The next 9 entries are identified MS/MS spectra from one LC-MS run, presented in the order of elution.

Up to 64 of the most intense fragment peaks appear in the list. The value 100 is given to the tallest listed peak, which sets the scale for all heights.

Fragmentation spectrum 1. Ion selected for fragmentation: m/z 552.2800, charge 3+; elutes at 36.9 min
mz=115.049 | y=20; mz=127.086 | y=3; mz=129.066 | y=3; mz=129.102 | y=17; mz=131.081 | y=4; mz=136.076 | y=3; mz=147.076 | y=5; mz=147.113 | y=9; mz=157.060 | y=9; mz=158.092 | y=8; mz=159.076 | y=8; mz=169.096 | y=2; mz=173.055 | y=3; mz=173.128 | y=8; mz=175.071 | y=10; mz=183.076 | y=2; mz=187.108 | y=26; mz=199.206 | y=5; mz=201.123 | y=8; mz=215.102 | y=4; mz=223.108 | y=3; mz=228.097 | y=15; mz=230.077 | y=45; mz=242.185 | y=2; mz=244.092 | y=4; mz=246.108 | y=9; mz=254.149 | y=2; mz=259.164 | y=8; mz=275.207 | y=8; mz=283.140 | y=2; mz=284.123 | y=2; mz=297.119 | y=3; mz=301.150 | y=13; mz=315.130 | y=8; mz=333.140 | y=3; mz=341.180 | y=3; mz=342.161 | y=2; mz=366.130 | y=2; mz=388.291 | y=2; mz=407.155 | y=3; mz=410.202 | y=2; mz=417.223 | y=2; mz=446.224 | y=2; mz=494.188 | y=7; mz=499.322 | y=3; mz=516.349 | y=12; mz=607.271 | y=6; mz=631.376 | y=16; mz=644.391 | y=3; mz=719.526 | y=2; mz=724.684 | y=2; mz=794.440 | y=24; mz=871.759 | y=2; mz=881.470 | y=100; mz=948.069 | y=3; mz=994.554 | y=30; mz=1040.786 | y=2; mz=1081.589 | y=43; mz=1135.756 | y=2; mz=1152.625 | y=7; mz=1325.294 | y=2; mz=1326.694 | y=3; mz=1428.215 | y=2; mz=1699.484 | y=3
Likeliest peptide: GGDVSSASLSYDQLKK - 99%
Elemental formula: C70H115N19O27
Error: -1.7 ppm
Explained peaks: b(2) (115.049), y(1)-H2O (129.102), int. SA-CO (131.081), imm(Y) (136.076), int. SS-CO (147.076), y(1) (147.113), int. SS-H2O (157.060), int. SA (159.076), int. VS-H2O (169.096), int. GD (173.055), int. SL-CO (173.128), int. SS (175.071), int. VS (187.108), int. SL (201.123), int. DV (215.102), int. SSA-H2O (228.097), b(3) (230.077), int. LK (242.185), int. DQ (244.092), int. SSA (246.108), y(2) (275.207), int. SSAS (333.140), int. SYD (366.130), y(3) (388.291), int. YDQ (407.155), int. SYDQ (494.188), y(4)-NH3 (499.322), y(4) (516.349), y(5) (631.376), y(6) (794.440), y(7) (881.470), y(8) (994.554), y(9) (1081.589), y(10) (1152.625), y(12) (1326.694)

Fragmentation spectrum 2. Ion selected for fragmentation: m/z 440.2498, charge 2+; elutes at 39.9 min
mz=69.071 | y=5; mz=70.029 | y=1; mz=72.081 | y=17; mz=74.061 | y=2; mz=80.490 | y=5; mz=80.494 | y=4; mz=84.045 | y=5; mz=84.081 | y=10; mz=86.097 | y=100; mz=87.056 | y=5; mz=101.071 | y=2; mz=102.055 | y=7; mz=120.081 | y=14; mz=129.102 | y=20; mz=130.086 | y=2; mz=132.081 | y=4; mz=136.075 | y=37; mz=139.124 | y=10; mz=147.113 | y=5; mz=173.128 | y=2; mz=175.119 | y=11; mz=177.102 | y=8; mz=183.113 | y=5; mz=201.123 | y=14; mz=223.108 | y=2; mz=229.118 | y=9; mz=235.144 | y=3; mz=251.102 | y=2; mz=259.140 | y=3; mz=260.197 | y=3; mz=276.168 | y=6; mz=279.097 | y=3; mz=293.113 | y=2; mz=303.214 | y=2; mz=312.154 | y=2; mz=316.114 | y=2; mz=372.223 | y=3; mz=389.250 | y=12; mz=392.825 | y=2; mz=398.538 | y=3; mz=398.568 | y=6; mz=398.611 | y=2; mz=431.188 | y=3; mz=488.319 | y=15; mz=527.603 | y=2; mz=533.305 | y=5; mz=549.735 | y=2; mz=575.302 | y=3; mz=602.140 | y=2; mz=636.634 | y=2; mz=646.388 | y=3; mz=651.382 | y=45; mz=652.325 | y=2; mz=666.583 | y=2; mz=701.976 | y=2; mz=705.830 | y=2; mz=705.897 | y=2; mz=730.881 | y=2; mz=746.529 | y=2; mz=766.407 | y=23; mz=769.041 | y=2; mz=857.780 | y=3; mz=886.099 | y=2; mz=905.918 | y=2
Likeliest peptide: IDYVITR - 95%
Elemental formula: C40H66N10O12
Error: -1.3 ppm
Explained peaks: imm(V) (72.081), imm(T) (74.061), imm(L/I) (86.097), imm(Y) (136.075), y(1) (175.119), a(2) (201.123), b(2) (229.118), int. DY-CO (251.102), y(2)-NH3 (259.140), y(2) (276.168), int. DY (279.097), y(3)-NH3 (372.223), y(3) (389.250), y(4) (488.319), y(5) (651.382), y(6) (766.407)

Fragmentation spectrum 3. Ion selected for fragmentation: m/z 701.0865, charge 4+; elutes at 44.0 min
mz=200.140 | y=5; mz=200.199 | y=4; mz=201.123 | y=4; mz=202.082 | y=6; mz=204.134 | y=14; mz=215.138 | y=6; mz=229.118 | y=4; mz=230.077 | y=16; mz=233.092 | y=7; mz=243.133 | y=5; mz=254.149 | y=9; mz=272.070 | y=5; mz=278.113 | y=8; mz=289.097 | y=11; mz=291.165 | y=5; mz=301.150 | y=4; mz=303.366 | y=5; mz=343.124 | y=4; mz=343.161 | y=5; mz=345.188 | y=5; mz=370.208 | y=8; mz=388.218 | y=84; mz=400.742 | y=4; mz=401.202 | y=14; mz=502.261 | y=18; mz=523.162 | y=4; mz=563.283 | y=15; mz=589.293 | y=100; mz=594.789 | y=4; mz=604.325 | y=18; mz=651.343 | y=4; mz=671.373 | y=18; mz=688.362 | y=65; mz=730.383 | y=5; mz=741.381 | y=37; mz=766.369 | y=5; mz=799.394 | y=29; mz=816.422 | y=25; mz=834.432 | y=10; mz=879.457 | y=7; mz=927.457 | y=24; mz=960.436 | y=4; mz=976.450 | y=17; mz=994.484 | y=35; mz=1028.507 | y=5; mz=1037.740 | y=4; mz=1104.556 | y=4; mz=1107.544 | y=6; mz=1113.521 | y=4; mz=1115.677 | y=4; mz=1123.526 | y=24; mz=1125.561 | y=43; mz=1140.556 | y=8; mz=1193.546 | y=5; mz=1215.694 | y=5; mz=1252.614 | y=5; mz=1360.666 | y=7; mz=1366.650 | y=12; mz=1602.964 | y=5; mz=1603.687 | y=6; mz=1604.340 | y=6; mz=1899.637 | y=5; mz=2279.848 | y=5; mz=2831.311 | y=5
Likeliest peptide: ASIEIHDLDEKDSGTITC[Carbamidomethyl]QVSNPSGK - 99%
Elemental formula: C115H189N33O46S
Error: -0.6 ppm
Explained peaks: int. SI (201.123), int. SN (202.082), y(2) (204.134), int. TI (215.138), int. DL (229.118), int. IE (243.133), b(3)-H2O (254.149), int. C[Carbamidomethyl]Q (289.097), y(3) (291.165), int. VSN (301.150), y(4)-H2O (370.208), y(4) (388.218), b(4) (401.202), y(5) (502.261), y(6) (589.293), b(6) (651.343), y(7) (688.362), b(7) (766.369), y(8)-NH3 (799.394), y(8) (816.422), b(8) (879.457), y(9) (976.450), b(9) (994.484), b(10) (1123.526), b(12) (1366.650)
Further peaks fit a co-eluting peptide: YNPTWHC[Carbamidomethyl]IVGR/2 at m/z 701.84, with b(2) (278.113), y(5) (604.325), y(6) (741.381), y(7) (927.457), y(8) (1028.507), y(9) (1125.561)

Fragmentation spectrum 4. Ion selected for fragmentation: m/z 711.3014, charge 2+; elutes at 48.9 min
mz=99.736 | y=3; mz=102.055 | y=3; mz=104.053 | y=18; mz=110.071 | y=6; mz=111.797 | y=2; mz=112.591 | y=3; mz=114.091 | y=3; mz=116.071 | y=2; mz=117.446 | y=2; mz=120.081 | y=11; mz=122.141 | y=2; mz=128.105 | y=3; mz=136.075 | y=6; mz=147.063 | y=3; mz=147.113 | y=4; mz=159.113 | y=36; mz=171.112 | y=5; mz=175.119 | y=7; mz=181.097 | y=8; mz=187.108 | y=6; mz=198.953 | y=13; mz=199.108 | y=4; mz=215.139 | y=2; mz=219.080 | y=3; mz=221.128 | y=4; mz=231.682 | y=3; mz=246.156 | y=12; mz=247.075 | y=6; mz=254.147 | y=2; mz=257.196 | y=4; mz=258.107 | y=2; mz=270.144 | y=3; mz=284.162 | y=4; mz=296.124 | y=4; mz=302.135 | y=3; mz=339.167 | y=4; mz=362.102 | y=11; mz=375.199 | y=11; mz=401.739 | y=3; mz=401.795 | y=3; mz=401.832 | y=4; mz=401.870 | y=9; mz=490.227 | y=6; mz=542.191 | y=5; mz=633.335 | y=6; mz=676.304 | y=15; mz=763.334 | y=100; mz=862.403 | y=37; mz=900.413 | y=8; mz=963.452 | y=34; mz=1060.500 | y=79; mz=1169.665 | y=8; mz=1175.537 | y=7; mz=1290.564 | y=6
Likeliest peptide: MDDPTVSWDEAR - 99%
Elemental formula: C59H88N16O23S
Error: -3.3 ppm
From protein: Tr-type G domain-containing protein (G4V5Z8)
Taxon: Schistosoma mansoni
Explained peaks: imm(E) (102.055), imm(M) (104.053), int. VS-CO (159.113), int. PT-CO (171.112), y(1) (175.119), int. PT-H2O (181.097), int. VS (187.108), int. PT (199.108), a(2) (219.080), y(2) (246.156), b(2) (247.075), b(3) (362.102), y(3) (375.199), y(4) (490.227), b(5)-H2O (542.191), y(5) (676.304), y(6) (763.334), y(7) (862.403), y(8) (963.452), y(9) (1060.500), y(10) (1175.537), y(11) (1290.564)

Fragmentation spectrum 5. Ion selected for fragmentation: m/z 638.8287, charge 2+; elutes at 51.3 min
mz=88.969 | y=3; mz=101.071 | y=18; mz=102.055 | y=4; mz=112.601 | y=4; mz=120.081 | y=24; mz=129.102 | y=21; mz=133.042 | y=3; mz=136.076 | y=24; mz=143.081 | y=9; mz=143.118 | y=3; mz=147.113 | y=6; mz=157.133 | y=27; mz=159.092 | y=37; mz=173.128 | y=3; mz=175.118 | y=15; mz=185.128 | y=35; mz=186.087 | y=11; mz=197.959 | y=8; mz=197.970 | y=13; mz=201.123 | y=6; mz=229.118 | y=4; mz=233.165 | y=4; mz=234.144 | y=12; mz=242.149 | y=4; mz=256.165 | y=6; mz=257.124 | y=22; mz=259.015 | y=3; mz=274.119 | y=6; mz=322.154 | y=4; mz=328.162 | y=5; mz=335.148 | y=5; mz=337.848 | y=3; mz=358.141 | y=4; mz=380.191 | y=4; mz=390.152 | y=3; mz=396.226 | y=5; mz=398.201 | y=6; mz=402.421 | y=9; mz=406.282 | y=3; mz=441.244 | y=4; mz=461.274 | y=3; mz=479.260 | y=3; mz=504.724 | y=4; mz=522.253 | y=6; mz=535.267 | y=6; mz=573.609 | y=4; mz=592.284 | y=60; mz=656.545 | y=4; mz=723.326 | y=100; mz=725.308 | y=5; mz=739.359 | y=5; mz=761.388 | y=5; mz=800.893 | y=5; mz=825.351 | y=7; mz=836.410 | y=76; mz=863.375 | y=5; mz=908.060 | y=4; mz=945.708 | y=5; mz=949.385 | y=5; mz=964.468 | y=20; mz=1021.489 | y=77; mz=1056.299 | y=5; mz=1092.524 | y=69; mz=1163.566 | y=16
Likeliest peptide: IAAGQLMGSLC[Carbamidomethyl]R - 99%
Elemental formula: C52H93N17O16S2
Error: +0.1 ppm
From protein: HEAT repeat protein (G4LVD2)
Taxon: Schistosoma mansoni
Explained peaks: imm(Q) (101.071), imm(C(cam)) (133.042), int. AA (143.081), a(2) (157.133), int. SL-CO (173.128), y(1) (175.118), b(2) (185.128), int. GQ (186.087), int. SL (201.123), int. QL (242.149), b(3) (256.165), int. AGQ (257.124), int. LC[Carbamidomethyl] (274.119), int. AAGQ (328.162), y(2) (335.148), b(5) (441.244), y(4) (535.267), y(5) (592.284), y(6) (723.326), y(7) (836.410), y(8) (964.468), y(9) (1021.489), y(10) (1092.524), y(11) (1163.566)

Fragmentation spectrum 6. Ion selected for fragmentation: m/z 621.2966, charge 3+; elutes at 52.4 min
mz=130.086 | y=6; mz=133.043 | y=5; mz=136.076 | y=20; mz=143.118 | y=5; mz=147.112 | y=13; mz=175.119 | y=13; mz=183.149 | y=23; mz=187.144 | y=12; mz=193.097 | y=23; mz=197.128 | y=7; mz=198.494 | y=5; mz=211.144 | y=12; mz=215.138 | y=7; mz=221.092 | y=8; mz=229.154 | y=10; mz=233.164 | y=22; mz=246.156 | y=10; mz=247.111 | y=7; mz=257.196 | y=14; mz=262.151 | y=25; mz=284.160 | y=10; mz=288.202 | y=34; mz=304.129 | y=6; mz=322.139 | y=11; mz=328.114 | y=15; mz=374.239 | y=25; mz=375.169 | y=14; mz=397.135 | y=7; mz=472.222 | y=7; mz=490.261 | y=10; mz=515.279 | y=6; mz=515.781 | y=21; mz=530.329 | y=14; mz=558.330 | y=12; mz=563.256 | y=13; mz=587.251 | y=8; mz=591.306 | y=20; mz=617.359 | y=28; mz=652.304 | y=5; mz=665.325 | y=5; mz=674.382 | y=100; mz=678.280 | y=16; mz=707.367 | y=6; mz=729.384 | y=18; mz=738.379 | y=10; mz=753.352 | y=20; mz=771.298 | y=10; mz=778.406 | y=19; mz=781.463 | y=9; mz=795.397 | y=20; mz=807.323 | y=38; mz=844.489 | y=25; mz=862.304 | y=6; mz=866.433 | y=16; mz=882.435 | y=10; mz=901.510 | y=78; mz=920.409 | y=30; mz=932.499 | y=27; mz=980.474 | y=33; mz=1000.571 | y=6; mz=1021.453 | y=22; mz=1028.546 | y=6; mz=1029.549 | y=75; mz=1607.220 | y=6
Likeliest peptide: IC[Carbamidomethyl]TPDDC[Carbamidomethyl]VGGLGSGVGGLK - 95%
Elemental formula: C76H128N22O28S2
Error: -1.6 ppm
Explained peaks: y(1)-NH3 (130.086), imm(C(cam)) (133.043), y(1) (147.112), int. PDD (328.114), y(4) (374.239), b(3) (375.169), b(4) (472.222), y(6) (530.329), b(5) (587.251), y(7) (617.359), y(8) (674.382), y(10) (844.489), b(7) (862.304), y(11) (901.510), y(12) (1000.571)
Further peaks fit a co-eluting peptide: GYTLEDWDSR/2 at m/z 621.27, with y(1) (175.119), b(2) (221.092), y(2) (262.151), b(3) (322.139), y(4) (563.256), y(5) (678.280), y(6) (807.323), y(7) (920.409), y(8) (1021.453)

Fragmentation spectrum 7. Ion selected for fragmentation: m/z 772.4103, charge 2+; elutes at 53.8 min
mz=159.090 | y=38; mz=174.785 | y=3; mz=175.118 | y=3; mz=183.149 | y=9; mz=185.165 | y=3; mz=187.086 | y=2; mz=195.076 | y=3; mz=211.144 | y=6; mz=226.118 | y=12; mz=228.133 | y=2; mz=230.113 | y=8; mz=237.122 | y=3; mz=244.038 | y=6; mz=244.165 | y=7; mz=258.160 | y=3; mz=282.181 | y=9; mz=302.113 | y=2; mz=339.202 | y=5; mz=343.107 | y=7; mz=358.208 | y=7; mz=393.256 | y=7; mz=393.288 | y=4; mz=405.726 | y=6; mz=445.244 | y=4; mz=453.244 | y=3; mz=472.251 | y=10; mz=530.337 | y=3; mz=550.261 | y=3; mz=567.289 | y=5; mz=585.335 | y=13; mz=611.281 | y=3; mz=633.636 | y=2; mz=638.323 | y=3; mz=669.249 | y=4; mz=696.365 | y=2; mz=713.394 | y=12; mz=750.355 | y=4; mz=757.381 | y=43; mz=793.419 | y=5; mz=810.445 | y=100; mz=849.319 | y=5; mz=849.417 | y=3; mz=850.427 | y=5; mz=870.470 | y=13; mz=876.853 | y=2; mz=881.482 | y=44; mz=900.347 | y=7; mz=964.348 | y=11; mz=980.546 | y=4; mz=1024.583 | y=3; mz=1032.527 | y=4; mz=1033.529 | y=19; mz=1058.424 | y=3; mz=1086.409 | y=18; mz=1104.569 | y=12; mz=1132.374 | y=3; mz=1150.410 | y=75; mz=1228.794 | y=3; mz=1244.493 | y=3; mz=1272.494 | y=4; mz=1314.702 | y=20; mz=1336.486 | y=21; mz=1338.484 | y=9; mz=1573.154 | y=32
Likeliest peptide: TQPLAYLPNGINDK - 90%
Elemental formula: C69H110N18O22
Error: +1.2 ppm
From protein: NADH dehydrogenase [ubiquinone] 1 alpha subcomplex subunit 7 (C4Q2F9)
Taxon: Schistosoma mansoni
Explained peaks: b(2) (230.113), y(7) (757.381), y(8) (870.470), y(9) (1033.529), y(10) (1104.569), y(12) (1314.702)
Further peaks fit a co-eluting peptide: DWDREM[Oxidation]DGEWVAPQINNPK/3 at m/z 772.68, with y(2) (244.165), b(2) (302.113), y(3) (358.208), y(4) (472.251), y(5) (585.335), y(6) (713.394), y(7) (810.445), b(6) (849.319), y(8) (881.482), b(7) (964.348), y(9) (980.546), b(9) (1150.410), b(10) (1336.486)

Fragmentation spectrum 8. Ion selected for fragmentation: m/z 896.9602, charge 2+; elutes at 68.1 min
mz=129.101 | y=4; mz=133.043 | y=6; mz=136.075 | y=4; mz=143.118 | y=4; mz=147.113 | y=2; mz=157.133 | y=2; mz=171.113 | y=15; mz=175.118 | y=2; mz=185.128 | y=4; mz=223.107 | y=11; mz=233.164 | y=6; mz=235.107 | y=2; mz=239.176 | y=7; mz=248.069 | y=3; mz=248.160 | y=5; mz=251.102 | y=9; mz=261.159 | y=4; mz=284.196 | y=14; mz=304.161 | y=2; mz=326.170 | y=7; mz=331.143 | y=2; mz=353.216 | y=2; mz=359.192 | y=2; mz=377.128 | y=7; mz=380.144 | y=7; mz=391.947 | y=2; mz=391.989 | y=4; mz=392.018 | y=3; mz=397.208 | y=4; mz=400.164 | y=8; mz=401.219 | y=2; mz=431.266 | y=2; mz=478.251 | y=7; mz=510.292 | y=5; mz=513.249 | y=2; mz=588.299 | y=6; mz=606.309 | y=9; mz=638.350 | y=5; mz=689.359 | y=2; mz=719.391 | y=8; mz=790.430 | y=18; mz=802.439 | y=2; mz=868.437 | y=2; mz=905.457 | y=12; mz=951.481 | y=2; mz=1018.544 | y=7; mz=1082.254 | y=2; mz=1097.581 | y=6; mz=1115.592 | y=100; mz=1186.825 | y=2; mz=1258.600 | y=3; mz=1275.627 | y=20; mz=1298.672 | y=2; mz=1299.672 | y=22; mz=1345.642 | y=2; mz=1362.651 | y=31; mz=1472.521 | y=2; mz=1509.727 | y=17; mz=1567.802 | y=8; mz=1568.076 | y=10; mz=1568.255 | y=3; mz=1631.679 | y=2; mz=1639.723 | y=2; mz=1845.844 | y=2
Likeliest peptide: VAIFSC[Carbamidomethyl]PLDALQTETK - 99%
Elemental formula: C79H129N19O26S
Error: -1.0 ppm
From protein: T-complex protein 1 subunit theta (G4VPS5)
Taxon: Schistosoma mansoni
Explained peaks: y(1)-H2O (129.101), imm(C(cam)) (133.043), a(2) (143.118), y(1) (147.113), int. AI-CO (157.133), b(2) (171.113), int. AI (185.128), int. IF-CO (233.164), int. FS (235.107), int. SC[Carbamidomethyl] (248.069), y(2) (248.160), int. IF (261.159), b(3) (284.196), int. PLD (326.170), y(3)-H2O (359.192), int. PLDA (397.208), b(4) (431.266), y(4) (478.251), int. PLDAL (510.292), y(5)-H2O (588.299), y(5) (606.309), int. PLDALQ (638.350), y(6) (719.391), y(7) (790.430), y(8) (905.457), y(9) (1018.544), y(10)-H2O (1097.581), y(10) (1115.592), y(11)-NH3 (1258.600), y(11) (1275.627), y(12) (1362.651), y(13) (1509.727)

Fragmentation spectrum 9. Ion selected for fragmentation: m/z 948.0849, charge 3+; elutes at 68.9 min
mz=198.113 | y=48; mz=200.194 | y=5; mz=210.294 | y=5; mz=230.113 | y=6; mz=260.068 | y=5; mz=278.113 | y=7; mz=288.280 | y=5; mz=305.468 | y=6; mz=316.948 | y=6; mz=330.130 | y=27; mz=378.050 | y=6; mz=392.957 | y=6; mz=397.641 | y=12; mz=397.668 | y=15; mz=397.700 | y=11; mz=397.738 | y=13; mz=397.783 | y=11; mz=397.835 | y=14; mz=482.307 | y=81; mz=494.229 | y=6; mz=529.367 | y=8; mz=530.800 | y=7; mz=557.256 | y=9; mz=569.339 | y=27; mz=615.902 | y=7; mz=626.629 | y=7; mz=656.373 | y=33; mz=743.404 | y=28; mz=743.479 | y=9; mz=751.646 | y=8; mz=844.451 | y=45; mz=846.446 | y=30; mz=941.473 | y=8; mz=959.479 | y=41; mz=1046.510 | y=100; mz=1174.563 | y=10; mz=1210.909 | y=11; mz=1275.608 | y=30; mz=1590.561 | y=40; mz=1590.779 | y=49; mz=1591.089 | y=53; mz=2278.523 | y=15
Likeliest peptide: VDDLNYGWDYYYTQSDTSSSPPIR - 90%
Elemental formula: C127H176N30O45
Error: -2.7 ppm
Explained peaks: int. TQ (230.113), int. NY (278.113), b(3) (330.130), y(4) (482.307), b(5) (557.256), y(5) (569.339), y(6) (656.373), y(7) (743.404), y(8) (844.451), y(9)-H2O (941.473), y(9) (959.479), y(10) (1046.510), y(11) (1174.563), y(12) (1275.608)

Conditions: Sample species: Schistosoma mansoni. Dissected worm fragments were sonicated, denatured with RapiGest, reduced, alkylated and trypsin-digested; 700 ng of peptides per run were separated over a 90 min gradient on a Q Exactive HF in positive mode with Top16 DDA. The sample: material: esophageal fragment of adult worm; time: adult, 45 days after mouse infection. The enzyme used for digestion was trypsin. The instrument used was Q Exactive HF.